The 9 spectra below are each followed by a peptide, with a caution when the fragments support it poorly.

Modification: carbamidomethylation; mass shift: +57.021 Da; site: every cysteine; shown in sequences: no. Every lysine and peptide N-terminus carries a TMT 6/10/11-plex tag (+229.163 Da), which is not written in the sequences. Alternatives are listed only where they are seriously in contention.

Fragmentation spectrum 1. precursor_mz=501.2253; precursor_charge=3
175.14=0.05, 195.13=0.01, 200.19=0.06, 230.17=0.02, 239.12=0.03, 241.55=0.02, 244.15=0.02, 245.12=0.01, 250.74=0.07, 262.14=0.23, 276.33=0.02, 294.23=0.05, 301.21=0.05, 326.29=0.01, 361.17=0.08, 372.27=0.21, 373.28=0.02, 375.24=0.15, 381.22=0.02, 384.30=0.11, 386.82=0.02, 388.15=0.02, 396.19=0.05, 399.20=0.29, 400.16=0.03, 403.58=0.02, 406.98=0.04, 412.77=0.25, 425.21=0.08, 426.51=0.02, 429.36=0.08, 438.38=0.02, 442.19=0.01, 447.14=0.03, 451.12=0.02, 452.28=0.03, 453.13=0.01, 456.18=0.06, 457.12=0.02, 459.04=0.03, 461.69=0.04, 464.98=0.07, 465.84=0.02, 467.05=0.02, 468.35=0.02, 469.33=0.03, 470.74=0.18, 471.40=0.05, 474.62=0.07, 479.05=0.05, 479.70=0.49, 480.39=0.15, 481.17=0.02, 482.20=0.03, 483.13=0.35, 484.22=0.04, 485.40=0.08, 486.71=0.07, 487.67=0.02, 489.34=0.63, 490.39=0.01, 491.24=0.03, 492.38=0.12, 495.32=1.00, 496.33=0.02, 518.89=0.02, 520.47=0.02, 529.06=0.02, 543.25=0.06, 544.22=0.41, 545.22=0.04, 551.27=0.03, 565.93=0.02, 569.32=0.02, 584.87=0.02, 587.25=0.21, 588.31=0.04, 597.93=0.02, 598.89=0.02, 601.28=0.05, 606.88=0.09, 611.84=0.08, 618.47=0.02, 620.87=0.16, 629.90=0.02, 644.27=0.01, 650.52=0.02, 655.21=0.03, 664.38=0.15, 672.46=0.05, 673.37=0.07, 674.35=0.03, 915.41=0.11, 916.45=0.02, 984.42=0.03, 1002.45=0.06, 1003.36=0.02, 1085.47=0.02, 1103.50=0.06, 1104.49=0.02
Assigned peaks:
175.14	y1
262.14	y2
301.21	b1
372.27	b2
373.28	b2 isotope
399.20	y3
400.16	y3 isotope
429.36	b3
470.74	y9-H2O^2+
479.70	y9^2+
482.20	y4-H2O
483.13	y4-NH3
484.22	y4-NH3 isotope
495.32	precursor-H2O^3+
544.22	b4
545.22	b4 isotope
587.25	y5
588.31	y5 isotope
611.84	b11-H2O^2+
620.87	b11^2+
644.27	y6
664.38	b12^2+
915.41	b8
916.45	b8 isotope
984.42	b9-H2O
1002.45	b9
1003.36	b9 isotope
1085.47	b10-H2O
1103.50	b10
1104.49	b10 isotope
Putative peptide: AAGDGD[Dehydrated]CGSTHSR
Reliability: likely
Competing matches: AAGDGDCGS[Dehydrated]THSR (long shot)
Protein's organism: Rattus norvegicus
Precursor neutral mass: 1500.654 Da

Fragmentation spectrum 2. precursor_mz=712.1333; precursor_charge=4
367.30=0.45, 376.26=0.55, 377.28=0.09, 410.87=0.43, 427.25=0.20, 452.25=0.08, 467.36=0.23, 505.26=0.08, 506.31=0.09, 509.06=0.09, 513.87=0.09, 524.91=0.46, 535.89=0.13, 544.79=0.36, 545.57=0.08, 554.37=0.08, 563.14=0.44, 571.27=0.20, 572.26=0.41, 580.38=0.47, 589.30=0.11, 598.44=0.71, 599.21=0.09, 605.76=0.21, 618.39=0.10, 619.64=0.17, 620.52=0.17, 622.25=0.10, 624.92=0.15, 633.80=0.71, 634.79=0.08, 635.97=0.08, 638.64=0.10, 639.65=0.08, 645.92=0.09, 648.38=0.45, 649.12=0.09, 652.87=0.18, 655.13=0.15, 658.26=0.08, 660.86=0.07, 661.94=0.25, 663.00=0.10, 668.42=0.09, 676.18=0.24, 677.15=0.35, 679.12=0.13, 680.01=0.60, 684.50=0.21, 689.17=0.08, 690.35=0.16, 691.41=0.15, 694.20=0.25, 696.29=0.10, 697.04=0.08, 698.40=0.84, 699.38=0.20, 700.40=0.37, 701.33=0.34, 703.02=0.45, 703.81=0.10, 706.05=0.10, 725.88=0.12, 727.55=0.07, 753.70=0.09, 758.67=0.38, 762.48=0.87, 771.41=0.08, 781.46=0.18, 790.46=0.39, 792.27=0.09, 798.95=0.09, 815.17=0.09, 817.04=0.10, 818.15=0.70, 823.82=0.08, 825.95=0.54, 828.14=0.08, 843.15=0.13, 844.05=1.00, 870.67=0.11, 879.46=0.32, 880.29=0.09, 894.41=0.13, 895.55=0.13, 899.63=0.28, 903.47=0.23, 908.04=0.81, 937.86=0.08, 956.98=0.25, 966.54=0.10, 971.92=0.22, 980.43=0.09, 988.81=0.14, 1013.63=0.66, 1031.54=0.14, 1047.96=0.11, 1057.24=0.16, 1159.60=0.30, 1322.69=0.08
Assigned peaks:
367.30	y2^2+
376.26	y1
377.28	y1 isotope
410.87	y3^2+
524.91	y5^2+
554.37	b3-H2O
563.14	y10^3+
572.26	b3
580.38	b9^2+
598.44	y6^2+
633.80	y7^2+
648.38	y13^3+
661.94	b10^2+
698.40	y8^2+
725.88	b11^2+
762.48	y9^2+
790.46	b12^2+
825.95	b13^2+
844.05	y10^2+
879.46	y11^2+
899.63	b14^2+ or y12-NH3^2+
903.47	b6
908.04	y12^2+
956.98	b15^2+
971.92	y13^2+
1013.63	b16^2+
1031.54	b7
1057.24	b17^2+
1159.60	b9
1322.69	b10
Putative peptide: QTIEN[Deamidated]SQGAYQEAFDISKK
Reliability: likely
Competing matches: Q[Deamidated]TIENSQGAYQEAFDISKK (long shot)
Protein's organism: Rattus norvegicus
Precursor neutral mass: 2844.504 Da

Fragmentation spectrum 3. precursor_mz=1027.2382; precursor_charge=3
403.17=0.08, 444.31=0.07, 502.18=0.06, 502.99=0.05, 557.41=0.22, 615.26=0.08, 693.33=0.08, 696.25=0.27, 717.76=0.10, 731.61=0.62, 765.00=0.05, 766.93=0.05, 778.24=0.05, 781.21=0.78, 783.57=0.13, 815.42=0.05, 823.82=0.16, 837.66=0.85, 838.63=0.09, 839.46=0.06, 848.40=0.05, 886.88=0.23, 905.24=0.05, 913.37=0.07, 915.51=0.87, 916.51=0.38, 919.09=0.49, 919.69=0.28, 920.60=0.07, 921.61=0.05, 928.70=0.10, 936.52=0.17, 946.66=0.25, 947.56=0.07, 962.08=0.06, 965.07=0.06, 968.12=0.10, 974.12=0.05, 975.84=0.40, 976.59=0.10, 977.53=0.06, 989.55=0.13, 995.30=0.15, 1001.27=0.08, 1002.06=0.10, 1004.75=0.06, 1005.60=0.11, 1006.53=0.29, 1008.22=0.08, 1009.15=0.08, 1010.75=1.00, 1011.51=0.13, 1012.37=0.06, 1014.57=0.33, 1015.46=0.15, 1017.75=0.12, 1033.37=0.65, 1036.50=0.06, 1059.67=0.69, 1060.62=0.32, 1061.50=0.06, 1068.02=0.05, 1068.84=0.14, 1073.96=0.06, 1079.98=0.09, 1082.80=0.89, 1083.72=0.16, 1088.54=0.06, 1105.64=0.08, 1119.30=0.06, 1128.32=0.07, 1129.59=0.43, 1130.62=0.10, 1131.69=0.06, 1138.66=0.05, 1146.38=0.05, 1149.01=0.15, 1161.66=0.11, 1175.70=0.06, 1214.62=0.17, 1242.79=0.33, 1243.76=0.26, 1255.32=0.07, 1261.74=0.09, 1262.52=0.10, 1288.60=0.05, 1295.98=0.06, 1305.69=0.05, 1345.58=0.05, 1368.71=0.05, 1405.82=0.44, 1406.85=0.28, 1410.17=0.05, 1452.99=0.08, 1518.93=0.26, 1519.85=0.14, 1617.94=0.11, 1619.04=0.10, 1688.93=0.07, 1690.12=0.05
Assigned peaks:
444.31	b2
557.41	b3
615.26	y5-NH3
696.25	b10^2+
731.61	b11^2+
781.21	b12^2+
783.57	b5
837.66	b13^2+
915.51	y8
916.51	y8 isotope
919.09	b14^2+
946.66	b6
947.56	b6 isotope
962.08	y17^2+
975.84	b15^2+
1010.75	y18^2+
1014.57	y9
1015.46	y9 isotope
1033.37	b16^2+
1059.67	b7
1060.62	b7 isotope
1082.80	b17^2+
1129.59	y10
1130.62	y10 isotope
1138.66	b8-H2O
1149.01	y20^2+
1242.79	y11
1243.76	y11 isotope
1261.74	y22^2+
1368.71	y24^2+
1405.82	y12
1406.85	y12 isotope
1452.99	b24^2+
1518.93	y13
1519.85	y13 isotope
1617.94	y14
1619.04	y14 isotope
1688.93	y15
1690.12	y15 isotope
Putative peptide: LTLPEYLPPHAVIYIDVPVSEIQSR at M+1
Reliability: near certain
Competing matches: n/a
Calculated monoisotopic mass: 3077.7004 Da
Bond coverage: 16 of 24
Precursor neutral mass: 3078.693 Da (M+1 peak)

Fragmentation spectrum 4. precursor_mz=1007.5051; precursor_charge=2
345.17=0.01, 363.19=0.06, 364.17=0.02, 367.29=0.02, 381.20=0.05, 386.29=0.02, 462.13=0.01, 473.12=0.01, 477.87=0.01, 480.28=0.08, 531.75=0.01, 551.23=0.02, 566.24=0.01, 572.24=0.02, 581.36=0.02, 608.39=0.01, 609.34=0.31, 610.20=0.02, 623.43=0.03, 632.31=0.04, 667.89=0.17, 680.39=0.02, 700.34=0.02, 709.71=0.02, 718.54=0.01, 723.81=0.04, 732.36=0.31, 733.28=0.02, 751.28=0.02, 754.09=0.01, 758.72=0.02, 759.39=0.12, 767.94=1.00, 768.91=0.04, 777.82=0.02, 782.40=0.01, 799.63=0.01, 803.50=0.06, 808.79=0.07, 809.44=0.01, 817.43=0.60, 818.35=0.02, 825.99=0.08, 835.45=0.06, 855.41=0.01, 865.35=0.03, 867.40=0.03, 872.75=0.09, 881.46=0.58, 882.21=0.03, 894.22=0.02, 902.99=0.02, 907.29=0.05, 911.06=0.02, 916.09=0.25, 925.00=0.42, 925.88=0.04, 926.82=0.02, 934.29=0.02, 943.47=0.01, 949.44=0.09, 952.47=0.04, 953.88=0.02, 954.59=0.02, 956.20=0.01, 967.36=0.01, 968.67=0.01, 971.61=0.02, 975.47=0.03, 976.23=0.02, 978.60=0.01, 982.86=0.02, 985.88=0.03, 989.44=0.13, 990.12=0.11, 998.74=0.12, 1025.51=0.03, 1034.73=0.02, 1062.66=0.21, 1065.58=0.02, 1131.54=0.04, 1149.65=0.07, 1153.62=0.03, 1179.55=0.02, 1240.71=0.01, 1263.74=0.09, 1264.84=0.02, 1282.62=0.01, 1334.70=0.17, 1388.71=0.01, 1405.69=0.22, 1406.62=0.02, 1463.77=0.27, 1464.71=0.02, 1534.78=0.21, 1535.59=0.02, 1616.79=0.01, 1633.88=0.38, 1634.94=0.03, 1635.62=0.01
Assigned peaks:
363.19	y3-H2O
381.20	y3
609.34	b3
610.20	b3 isotope
667.89	b10^2+
680.39	y6
732.36	b11^2+
751.28	y7
767.94	b12^2+
817.43	b5-H2O or b13^2+
835.45	b5
865.35	y8
881.46	b14^2+
916.09	b15-H2O^2+
925.00	b15^2+
949.44	b6
952.47	y9
998.74	precursor-H2O^2+
1062.66	b7
1131.54	b8-H2O
1149.65	b8
1179.55	y11
1263.74	b9
1264.84	b9 isotope
1334.70	b10
1405.69	y13
1406.62	y13 isotope
1463.77	b11
1464.71	b11 isotope
1534.78	y14 or b12
1633.88	b13
1634.94	b13 isotope
Putative peptide: HLEPENLSNAEAVQSF
Reliability: near certain
Competing matches: n/a
Calculated monoisotopic mass: 2013.0006 Da
Bond coverage: 12 of 15
Protein's organism: Rattus norvegicus
Precursor neutral mass: 2012.996 Da

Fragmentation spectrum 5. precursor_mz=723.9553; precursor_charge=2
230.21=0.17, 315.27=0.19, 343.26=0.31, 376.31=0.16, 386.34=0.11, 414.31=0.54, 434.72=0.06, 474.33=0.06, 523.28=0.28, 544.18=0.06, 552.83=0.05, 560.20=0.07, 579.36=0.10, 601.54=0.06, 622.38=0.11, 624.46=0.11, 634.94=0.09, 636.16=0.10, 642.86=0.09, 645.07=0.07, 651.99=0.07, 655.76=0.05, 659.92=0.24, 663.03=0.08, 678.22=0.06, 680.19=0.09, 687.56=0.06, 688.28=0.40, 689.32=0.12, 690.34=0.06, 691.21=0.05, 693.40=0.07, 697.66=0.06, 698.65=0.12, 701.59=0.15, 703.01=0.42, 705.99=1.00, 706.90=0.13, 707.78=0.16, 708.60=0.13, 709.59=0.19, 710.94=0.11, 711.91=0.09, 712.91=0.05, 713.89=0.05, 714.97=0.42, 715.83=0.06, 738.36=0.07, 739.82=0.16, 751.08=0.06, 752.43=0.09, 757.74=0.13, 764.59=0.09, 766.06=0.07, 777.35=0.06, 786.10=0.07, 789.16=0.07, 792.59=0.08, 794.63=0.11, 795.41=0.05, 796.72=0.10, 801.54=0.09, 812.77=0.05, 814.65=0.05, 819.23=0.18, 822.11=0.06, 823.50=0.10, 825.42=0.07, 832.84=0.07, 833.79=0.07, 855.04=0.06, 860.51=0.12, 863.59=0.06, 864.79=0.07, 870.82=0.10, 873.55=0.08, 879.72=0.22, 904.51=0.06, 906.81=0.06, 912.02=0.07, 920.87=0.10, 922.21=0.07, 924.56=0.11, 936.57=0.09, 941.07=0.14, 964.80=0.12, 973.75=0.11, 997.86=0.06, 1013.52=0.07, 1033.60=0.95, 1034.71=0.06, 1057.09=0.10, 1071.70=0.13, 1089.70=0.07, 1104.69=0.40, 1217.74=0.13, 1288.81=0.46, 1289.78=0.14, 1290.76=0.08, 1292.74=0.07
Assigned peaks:
315.27	a1
343.26	b1
376.31	y1
386.34	a2
414.31	b2
523.28	y2
552.83	y8^2+
622.38	y3
624.46	b4
709.59	y4
714.97	precursor-H2O^2+
738.36	b5
823.50	y5
825.42	b6
924.56	b7
936.57	y6
1033.60	y7
1034.71	y7 isotope
1071.70	b8
1104.69	y8
Putative peptide: LAPLNSVFK
Reliability: near certain
Competing matches: n/a
Calculated monoisotopic mass: 1445.9012 Da
Bond coverage: 8 of 8
Protein's organism: Rattus norvegicus
Precursor neutral mass: 1445.896 Da

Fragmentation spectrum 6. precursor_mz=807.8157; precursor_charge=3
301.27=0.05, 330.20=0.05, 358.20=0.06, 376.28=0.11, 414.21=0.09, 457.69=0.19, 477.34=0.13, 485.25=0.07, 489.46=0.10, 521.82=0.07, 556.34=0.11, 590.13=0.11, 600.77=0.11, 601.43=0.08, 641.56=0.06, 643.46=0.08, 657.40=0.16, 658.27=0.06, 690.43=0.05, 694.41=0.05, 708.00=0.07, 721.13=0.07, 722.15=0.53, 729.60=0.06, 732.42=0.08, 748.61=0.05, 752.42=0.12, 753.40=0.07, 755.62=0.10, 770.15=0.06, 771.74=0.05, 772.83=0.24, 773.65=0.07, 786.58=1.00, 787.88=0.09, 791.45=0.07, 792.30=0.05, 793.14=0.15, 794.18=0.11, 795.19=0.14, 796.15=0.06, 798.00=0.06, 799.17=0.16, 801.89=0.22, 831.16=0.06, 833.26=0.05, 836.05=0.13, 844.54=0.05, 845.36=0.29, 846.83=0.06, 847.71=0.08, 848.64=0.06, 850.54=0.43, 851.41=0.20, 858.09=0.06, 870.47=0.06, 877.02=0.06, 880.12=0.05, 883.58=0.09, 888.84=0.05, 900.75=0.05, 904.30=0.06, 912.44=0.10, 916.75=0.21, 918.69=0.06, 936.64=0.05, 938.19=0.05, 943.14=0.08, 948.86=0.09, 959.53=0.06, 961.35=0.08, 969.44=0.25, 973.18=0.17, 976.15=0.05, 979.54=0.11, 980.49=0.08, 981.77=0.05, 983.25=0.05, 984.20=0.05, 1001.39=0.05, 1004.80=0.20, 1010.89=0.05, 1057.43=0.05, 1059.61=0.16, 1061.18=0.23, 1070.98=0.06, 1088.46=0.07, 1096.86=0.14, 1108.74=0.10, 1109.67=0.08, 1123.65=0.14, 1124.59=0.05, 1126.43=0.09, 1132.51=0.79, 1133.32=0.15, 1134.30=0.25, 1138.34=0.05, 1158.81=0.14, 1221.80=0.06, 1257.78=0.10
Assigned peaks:
301.27	b1
376.28	y1
414.21	b2
477.34	y2
485.25	b3
600.77	b7^2+
657.40	b8^2+
722.15	b9^2+
729.60	b5
786.58	b10^2+
801.89	precursor-H2O^3+
850.54	y5
851.41	y5 isotope
912.44	y11^2+
916.75	b12^2+
969.44	y12^2+
973.18	b13^2+
979.54	y6
980.49	y6 isotope
1004.80	y13^2+
1061.18	y14^2+
1108.74	y7
1109.67	y7 isotope
1221.80	y8
Putative peptide: ALALMNKLEEPYLTK
Reliability: near certain
Competing matches: n/a
Calculated monoisotopic mass: 2420.4321 Da
Bond coverage: 12 of 14
Protein's organism: Rattus norvegicus
Precursor neutral mass: 2420.425 Da

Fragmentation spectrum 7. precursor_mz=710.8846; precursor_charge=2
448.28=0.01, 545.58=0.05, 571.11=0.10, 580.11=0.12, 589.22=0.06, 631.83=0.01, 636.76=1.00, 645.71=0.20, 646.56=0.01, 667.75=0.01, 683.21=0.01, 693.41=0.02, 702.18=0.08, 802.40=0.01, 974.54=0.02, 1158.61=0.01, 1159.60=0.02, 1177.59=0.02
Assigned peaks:
448.28	b2
702.18	precursor-H2O^2+
802.40	b5
1158.61	b9-H2O
1159.60	b9-NH3
Putative peptide: AFPAWADTSIL
Reliability: likely
Competing matches: n/a
Precursor neutral mass: 1419.755 Da

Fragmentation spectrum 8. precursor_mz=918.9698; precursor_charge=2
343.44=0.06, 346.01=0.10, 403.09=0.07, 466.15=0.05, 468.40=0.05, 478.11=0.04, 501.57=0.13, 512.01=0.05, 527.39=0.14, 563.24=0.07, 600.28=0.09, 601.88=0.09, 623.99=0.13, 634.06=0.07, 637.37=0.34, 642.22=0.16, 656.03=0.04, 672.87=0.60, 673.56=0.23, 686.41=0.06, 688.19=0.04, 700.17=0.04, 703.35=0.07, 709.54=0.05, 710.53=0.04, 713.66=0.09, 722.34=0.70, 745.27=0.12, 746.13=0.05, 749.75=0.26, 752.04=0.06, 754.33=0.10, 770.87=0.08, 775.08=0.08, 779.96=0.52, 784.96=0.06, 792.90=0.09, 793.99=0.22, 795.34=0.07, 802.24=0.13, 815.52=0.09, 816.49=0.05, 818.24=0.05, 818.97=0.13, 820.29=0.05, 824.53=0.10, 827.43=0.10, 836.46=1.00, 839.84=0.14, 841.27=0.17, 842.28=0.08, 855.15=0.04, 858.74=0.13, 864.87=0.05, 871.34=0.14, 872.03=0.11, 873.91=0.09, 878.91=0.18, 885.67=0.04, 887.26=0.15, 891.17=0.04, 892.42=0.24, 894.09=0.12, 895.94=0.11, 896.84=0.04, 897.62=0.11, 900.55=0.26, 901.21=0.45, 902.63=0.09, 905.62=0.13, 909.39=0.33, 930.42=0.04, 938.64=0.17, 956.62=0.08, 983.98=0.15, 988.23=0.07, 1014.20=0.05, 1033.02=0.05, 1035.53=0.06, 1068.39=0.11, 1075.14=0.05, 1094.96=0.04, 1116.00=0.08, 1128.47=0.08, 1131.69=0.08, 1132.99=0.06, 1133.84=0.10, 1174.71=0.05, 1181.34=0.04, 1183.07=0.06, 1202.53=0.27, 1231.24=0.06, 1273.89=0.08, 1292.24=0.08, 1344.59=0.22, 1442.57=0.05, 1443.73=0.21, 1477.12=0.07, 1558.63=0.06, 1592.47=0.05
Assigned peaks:
527.39	b3
642.22	b4
745.27	y7-H2O
746.13	y7-H2O isotope
802.24	b5
871.34	b6-H2O
930.42	y9-H2O
1035.53	y10
1202.53	b9
1344.59	b11
1443.73	b12
1558.63	b13
Putative peptide: LALDCSGQQAAVDLF
Reliability: very likely
Competing matches: n/a
Calculated monoisotopic mass: 1835.9290 Da
Bond coverage: 7 of 14
Protein's organism: Rattus norvegicus
Precursor neutral mass: 1835.925 Da

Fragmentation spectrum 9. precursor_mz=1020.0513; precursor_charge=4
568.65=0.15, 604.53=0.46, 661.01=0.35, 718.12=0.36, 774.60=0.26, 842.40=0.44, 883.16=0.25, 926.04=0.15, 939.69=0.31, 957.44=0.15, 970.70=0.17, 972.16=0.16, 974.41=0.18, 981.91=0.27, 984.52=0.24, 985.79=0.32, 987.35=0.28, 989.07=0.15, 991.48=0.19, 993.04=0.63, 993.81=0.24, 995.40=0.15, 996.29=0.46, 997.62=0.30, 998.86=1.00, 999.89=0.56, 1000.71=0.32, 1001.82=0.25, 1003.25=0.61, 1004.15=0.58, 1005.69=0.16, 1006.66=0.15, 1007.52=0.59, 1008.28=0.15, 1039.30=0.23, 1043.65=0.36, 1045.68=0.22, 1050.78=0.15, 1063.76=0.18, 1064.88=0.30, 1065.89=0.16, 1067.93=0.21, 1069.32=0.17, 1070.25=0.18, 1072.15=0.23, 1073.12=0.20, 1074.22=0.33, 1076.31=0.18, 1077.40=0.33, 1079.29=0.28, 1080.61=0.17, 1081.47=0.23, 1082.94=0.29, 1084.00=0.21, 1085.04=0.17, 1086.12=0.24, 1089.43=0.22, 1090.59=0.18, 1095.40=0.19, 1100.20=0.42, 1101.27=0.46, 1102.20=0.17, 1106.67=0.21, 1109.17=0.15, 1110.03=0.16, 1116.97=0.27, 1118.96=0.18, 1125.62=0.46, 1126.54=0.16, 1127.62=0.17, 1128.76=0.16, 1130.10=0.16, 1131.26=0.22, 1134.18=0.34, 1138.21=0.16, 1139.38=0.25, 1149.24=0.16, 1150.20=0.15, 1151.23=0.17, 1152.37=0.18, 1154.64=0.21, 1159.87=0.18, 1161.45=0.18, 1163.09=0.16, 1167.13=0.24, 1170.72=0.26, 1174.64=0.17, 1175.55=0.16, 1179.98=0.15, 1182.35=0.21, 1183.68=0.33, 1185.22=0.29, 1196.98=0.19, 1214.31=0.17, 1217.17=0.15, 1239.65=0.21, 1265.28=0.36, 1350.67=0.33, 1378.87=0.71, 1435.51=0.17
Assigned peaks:
604.53	b7^2+
661.01	b8^2+
718.12	b10^2+
774.60	b11^2+
842.40	y8
883.16	b13^2+
939.69	b14^2+
957.44	y9
996.29	b15^2+
1043.65	y20^2+
1100.20	y21^2+
1118.96	b18^2+
1125.62	y11
1126.54	y11 isotope
1185.22	y23^2+
1239.65	y12
1265.28	y24^2+
1350.67	b22^2+ or y26^2+
1378.87	y27^2+
1435.51	y28^2+
Putative peptide: KAYITTALGGLCGLISSAYSITHNPADSPLEAVAR at M+1
Reliability: near certain
Competing matches: n/a
Calculated monoisotopic mass: 4075.1818 Da
Bond coverage: 13 of 34
Protein's organism: Rattus norvegicus
Precursor neutral mass: 4076.176 Da (M+1 peak)

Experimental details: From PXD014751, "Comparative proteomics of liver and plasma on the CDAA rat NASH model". The specimen is from Rattus norvegicus. Conditions of this sample: strain: Han Wistar (RjHan:WI); time: 12 weeks on diet; diet: CDAA and CSAA animals mixed in one TMT plex. The protease used was trypsin. Instrument = Orbitrap Fusion Lumos; fragmentation = CID. Expect fragment mass errors of up to 0.5 m/z.